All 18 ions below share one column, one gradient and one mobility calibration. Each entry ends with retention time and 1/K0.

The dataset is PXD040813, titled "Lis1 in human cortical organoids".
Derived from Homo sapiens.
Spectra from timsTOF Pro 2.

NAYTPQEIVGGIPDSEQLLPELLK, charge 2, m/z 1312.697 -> 1/K0 1.330, RT 91.2 min
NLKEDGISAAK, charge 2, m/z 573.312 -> 1/K0 0.872, RT 10.5 min
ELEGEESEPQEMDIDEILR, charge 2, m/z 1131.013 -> 1/K0 1.160, RT 67.1 min
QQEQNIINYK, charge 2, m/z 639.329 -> 1/K0 0.934, RT 24.7 min
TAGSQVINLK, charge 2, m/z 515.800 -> 1/K0 0.822, RT 24.8 min
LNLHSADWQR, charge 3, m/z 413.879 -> 1/K0 0.691, RT 27.6 min
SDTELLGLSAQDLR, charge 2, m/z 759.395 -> 1/K0 1.000, RT 46.7 min
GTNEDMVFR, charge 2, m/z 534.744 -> 1/K0 0.815, RT 26.9 min
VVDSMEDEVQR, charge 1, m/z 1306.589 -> 1/K0 1.535, RT 24.2 min
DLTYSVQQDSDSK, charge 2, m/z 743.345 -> 1/K0 0.950, RT 27.7 min
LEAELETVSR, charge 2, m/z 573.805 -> 1/K0 0.848, RT 31.3 min
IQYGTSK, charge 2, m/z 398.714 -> 1/K0 0.724, RT 5.4 min
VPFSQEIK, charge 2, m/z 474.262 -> 1/K0 0.789, RT 28.9 min
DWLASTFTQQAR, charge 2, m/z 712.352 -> 1/K0 0.958, RT 58.0 min
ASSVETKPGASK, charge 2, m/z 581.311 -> 1/K0 0.856, RT 2.1 min
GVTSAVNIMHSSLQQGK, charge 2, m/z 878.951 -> 1/K0 1.109, RT 39.6 min
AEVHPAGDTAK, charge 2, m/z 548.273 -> 1/K0 0.827, RT 3.2 min
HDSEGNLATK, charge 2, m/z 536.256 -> 1/K0 0.813, RT 2.2 min